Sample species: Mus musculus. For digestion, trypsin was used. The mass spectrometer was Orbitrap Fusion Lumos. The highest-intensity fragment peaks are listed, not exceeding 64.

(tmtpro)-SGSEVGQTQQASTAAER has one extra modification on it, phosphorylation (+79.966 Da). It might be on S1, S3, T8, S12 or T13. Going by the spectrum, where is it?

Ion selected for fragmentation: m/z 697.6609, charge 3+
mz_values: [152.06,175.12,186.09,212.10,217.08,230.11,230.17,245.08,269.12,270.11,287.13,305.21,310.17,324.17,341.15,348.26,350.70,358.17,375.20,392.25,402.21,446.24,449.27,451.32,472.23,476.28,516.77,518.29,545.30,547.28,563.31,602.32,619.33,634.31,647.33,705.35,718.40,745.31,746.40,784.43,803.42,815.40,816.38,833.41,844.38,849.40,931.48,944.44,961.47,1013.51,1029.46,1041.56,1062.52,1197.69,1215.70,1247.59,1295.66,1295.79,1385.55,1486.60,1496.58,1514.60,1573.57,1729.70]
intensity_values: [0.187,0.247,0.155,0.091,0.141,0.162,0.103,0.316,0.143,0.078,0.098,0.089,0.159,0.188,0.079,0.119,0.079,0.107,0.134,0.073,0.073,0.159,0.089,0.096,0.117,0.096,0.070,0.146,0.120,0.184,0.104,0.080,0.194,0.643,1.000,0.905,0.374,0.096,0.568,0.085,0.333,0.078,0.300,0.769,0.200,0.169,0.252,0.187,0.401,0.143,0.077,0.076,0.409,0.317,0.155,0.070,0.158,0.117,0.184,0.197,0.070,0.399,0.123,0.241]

(tmtpro)-SGS(ph)EVGQTQQASTAAER, with S3 as the site. ion(s): b_1 at 392.25 and b_2 at 449.27 | fits: S3 | does not fit: S1. Putting the modification on S3 matches b_4 at 745.31, b_5 at 844.38 and y_10 at 1062.52; putting it on T8 does not. The signal assigned to y_6 at 634.31, y_7 at 705.35 and y_8 at 833.41 is compatible with S3 and not with S12.

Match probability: 99%
Fragment annotation: 175.12 (y_1), 186.09 (int. GQ), 212.10 (int. QT-H2O), 230.11 (int. QT), 287.13 (y_2-NH3), 305.21 (tag ion), 358.17 (y_3-NH3), 375.20 (y_3), 392.25 (b_1), 446.24 (y_4), 449.27 (b_2), 472.23 (y_9-H2O^2), 518.29 (b_3-H3PO4), 547.28 (y_5), 634.31 (y_6), 647.33 (b_4-H3PO4), 705.35 (y_7), 745.31 (b_4), 746.40 (b_5-H3PO4), 803.42 (b_6-H3PO4), 815.40 (y_8-H2O), 816.38 (y_8-NH3), 833.41 (y_8), 844.38 (b_5), 931.48 (b_7-H3PO4), 944.44 (y_9-NH3), 961.47 (y_9), 1029.46 (b_7), 1062.52 (y_10), 1247.59 (y_12)